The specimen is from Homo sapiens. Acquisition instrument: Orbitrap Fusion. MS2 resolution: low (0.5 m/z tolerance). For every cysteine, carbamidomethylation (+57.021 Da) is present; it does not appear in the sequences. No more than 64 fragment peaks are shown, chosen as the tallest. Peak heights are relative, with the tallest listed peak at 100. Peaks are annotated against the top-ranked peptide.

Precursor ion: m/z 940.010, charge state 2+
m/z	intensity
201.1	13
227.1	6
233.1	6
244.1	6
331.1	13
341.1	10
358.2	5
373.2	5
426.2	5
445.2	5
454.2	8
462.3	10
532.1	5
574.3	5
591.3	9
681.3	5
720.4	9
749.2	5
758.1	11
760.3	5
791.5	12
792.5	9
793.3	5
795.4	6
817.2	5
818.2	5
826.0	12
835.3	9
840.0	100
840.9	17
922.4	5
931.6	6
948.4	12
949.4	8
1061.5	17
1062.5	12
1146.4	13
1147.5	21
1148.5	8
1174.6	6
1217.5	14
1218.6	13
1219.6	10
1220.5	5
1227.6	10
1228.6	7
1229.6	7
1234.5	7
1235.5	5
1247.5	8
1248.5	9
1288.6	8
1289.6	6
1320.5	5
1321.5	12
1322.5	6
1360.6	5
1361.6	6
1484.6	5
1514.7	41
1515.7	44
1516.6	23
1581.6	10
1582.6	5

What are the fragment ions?
720.4 y6 | 835.3 y7 | 948.4 y8 | 1061.5 y9 | 1174.6 y10 | 1514.7 y13 | 758.1 y13(2+) | 826.0 y14(2+) | 201.1 a2 | 462.3 y4 or b4 | 591.3 y5 or b5 | 1288.6 y11 or b11 | 949.4 y8+i | 1062.5 y9+i | 1515.7 y13+i

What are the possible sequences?
DLK(+8.01)PENILLDEEGHIK(+8.01), 99%

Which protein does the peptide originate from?
Ribosomal protein S6 kinase alpha-1 (RPS6KA1, Q15418), residues 187 to 202 (not unique: other genes encoding it, 2).